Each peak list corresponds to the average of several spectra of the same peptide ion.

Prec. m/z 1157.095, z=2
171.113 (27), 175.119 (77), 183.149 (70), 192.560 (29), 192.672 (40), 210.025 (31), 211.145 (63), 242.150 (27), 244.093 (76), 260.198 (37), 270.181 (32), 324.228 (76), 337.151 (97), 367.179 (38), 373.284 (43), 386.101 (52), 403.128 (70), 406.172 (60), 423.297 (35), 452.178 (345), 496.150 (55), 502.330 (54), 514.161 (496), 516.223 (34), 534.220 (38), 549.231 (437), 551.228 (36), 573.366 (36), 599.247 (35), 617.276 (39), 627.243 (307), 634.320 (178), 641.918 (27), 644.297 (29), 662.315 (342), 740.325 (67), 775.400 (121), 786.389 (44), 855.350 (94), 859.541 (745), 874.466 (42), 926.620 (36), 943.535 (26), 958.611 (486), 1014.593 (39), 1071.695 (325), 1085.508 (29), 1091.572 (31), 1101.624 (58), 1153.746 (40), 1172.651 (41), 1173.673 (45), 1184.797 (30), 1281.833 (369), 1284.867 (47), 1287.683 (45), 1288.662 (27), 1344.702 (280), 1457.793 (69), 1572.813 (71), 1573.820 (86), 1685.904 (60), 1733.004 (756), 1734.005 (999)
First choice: (pam)-ADEQILDIGDASAQELAEILK
Match confidence: 0.90
Other contenders: none in contention
Modifications: propionamide on the N-terminus; Molecular formula: C99H165N25O38; Explained intensity: 12%; From protein: Phosphoglycerate kinase (pgk, P0A799)
Peak annotations:
y2 260.198
y3 373.284
y4 502.330
y5 573.366
y8 943.535
y9 1014.593
y10 1101.624
y11 1172.651
y11 isotope 1173.673
y12 1287.683
y13 1344.702
y14 1457.793
y15 1572.813
y15 isotope 1573.820
y16 1685.904

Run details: Species of origin: Escherichia coli. The method of fragmentation was HCD.